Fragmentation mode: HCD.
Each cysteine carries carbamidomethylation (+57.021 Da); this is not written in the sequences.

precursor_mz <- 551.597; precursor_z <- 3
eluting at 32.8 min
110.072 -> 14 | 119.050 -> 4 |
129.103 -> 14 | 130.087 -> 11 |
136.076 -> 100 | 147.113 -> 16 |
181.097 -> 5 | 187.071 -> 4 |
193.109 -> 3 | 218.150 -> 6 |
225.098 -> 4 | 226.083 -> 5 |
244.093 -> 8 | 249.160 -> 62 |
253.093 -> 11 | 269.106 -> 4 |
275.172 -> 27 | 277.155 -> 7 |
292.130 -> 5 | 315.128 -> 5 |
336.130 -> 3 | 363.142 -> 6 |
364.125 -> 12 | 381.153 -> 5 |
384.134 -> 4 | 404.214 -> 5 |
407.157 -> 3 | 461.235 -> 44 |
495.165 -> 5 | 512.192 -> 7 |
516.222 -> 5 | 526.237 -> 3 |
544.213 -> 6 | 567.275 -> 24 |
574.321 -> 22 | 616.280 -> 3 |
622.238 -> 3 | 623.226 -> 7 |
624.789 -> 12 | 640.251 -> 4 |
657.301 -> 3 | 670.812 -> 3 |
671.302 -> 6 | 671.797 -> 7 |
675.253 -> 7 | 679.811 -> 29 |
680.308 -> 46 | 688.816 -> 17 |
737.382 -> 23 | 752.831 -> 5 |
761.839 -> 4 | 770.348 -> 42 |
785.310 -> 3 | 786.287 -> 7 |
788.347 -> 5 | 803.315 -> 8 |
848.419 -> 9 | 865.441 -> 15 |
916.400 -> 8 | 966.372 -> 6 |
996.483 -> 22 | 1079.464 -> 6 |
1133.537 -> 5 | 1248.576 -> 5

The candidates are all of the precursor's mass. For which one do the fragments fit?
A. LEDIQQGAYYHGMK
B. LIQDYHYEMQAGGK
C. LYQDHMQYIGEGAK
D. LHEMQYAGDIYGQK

C; LYQDHMQYIGEGAK. The matched b and y ions number 2 for A, 2 for B, 20 for C and 3 for D.

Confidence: 0.99
Peak identities: 147.113 (y1), 218.150 (y2), 275.172 (y3), 404.214 (y4), 461.235 (y5), 574.321 (y6), 737.382 (y7), 865.441 (y8), 996.483 (y9), 1133.537 (y10), 567.275 (y10(2+)), 1248.576 (y11), 624.789 (y11(2+)), 688.816 (y12(2+)), 770.348 (y13(2+)), 277.155 (b2), 657.301 (b5), 788.347 (b6), 916.400 (b7), 1079.464 (b8), 129.103 (y1-18), 130.087 (y1-17), 848.419 (y8-17), 679.811 (y12-18(2+)), 680.308 (y12-17(2+)), 761.839 (y13-17(2+)), 616.280 (b10-18(2+)), 249.160 (a2), 187.071 (int(GE)), 225.098 (int(DH-28)), 244.093 (int(QD)), 253.093 (int(DH)), 269.106 (int(HM)), 292.130 (int(YQ)), 315.128 (int(GEGA)), 381.153 (int(QDH)), 384.134 (int(DHM)), 407.157 (int(YQD)), 512.192 (int(QDHM)), 544.213 (int(YQDH)), 110.072 (Imm-H), 136.076 (Imm-Y)